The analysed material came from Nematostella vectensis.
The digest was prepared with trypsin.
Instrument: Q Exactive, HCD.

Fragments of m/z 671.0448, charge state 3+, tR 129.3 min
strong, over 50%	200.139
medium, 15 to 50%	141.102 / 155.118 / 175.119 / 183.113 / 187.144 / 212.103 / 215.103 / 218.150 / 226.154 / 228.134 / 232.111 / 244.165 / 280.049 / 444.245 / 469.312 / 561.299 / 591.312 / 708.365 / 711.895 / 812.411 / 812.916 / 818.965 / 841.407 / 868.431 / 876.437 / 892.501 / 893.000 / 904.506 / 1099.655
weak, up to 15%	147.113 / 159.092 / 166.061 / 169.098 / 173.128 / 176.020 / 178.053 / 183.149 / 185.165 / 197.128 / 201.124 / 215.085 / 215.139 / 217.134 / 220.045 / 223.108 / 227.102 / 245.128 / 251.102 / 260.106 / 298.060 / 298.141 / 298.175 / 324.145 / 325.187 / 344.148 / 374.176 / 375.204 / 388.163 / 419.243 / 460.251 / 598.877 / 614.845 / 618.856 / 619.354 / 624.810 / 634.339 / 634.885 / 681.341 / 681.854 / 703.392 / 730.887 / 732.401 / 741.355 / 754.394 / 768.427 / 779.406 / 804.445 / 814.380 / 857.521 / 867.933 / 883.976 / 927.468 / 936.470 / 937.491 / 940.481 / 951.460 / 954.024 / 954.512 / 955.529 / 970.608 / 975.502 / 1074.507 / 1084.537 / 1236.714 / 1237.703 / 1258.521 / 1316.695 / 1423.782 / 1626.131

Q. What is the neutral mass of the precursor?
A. By the relation M = (m/z − 1.00728) × 3, M is 2010.113 Da.

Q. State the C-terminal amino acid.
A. The residue is lysine (K).

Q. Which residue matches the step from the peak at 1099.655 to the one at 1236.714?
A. gap=137.059; residue=histidine (H); residue mass=137.059

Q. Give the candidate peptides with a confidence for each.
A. NLFTIWHEIFQLPKPK [0.99]

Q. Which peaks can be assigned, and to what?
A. y1 at 147.113, y2 at 244.165, y4 at 469.312, y7 at 857.521, y8 at 970.608, y9 at 1099.655, y10 at 1236.714, y10++ at 618.856, y11++ at 711.895, y12++ at 768.427, y13++ at 818.965, y14++ at 892.501, b2 at 228.134, b3 at 375.204, y2-H2O at 226.154, y11-NH3++ at 703.392, y14-NH3++ at 883.976, a2 at 200.139, imm W at 159.092, y10++ M+1 at 619.354, y14++ M+1 at 893.000
Probably mixed in: VDELSMMTYVSYFPEAK (3+, m/z 670.65): b2 at 215.103, y2 at 218.150, y4 at 444.245, y5 at 591.312, y7 at 841.407, y8 at 940.481